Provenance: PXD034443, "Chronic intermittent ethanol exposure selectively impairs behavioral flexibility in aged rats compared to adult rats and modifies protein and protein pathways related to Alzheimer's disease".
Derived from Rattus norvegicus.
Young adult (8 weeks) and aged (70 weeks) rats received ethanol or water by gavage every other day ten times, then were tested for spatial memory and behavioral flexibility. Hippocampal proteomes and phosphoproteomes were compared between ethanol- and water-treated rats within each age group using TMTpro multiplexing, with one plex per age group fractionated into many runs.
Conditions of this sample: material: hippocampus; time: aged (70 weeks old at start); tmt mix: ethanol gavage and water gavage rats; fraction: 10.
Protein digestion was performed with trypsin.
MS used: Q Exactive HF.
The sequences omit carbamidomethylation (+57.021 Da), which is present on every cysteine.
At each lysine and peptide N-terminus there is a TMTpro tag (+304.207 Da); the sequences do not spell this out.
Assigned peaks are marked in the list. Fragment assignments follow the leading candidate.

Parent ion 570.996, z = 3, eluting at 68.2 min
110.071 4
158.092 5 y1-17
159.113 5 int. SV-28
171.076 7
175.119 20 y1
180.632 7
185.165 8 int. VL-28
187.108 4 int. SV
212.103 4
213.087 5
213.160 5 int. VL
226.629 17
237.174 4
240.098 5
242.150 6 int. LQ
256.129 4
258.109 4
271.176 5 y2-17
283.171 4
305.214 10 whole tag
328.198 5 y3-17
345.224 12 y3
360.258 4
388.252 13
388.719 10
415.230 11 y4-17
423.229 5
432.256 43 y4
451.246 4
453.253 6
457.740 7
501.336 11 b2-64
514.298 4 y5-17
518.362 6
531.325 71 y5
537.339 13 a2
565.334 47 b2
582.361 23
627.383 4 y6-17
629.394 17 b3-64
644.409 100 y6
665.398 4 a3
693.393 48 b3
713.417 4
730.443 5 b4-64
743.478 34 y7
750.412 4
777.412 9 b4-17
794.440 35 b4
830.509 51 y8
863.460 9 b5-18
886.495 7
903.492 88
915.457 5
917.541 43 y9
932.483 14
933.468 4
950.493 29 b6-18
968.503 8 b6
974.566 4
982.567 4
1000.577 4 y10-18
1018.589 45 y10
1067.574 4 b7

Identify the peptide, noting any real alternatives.
M[Oxidation]LQTSSVLVSGLR, secure

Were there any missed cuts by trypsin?
Missed cleavages: none.

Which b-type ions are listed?
b2, b3, b4, b6 and b7.